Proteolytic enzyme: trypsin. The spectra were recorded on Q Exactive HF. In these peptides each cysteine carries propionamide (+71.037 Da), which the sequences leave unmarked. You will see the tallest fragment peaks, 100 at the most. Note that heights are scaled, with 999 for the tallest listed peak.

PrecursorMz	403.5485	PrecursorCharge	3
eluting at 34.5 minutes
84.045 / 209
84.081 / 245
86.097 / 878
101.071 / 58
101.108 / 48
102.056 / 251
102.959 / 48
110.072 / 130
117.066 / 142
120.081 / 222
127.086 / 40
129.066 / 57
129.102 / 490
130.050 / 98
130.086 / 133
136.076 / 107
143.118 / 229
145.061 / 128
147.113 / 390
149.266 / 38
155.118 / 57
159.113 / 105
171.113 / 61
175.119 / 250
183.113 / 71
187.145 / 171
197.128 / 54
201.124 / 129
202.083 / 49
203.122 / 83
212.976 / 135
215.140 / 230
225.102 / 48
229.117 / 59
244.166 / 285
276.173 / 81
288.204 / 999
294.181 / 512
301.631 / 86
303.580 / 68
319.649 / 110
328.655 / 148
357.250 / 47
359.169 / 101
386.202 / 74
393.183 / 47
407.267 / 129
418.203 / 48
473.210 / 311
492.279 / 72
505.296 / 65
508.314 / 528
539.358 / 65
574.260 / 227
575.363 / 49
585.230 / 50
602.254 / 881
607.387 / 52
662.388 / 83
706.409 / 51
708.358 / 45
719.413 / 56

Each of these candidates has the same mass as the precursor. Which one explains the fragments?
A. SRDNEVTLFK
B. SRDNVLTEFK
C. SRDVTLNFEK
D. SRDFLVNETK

Option A. b and y ions matched to peaks: 9 for A, 4 for B, 2 for C and 2 for D.

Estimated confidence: 99%
Ion assignments: 84.045 imm E-H2O, 84.081 imm K-NH3, 86.097 imm L/I, 101.108 imm K, 102.056 imm E, 120.081 imm F, 129.102 y1-H2O, 130.086 y1-NH3, 147.113 y1, 276.173 y2-H2O, 294.181 y2, 301.631 b5^2, 359.169 b3, 407.267 y3, 473.210 b4, 508.314 y4, 574.260 a5, 585.230 b5-NH3, 602.254 b5, 607.387 y5